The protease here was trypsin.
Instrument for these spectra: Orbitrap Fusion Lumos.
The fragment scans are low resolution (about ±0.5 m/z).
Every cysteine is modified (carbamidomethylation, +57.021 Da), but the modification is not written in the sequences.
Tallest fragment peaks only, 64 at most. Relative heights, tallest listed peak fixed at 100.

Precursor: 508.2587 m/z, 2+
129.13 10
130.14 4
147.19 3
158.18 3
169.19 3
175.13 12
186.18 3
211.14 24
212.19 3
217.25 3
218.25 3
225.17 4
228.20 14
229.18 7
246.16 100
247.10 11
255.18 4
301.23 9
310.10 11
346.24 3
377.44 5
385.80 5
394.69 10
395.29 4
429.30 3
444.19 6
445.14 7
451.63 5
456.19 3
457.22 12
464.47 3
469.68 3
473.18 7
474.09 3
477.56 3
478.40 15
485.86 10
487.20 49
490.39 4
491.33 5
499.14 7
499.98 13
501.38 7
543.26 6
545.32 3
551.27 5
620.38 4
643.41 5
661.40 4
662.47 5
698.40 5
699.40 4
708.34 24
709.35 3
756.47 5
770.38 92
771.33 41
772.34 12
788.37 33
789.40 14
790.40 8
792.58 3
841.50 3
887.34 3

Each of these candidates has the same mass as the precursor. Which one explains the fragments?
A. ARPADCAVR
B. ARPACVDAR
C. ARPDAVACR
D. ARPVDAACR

Option B: ARPACVDAR. Match counts for b and y ions: 8 for A, 11 for B, 7 for C and 9 for D.

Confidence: 99%
Interpreted peaks: 175.13 y1 | 246.16 y2 | 620.38 y5 | 788.37 y7 | 394.69 y7^2+ | 228.20 b2 | 770.38 b7 | 841.50 b8 | 158.18 y1-NH3 | 211.14 b2-NH3 | 771.33 b7 M+1 | 789.40 y7 M+1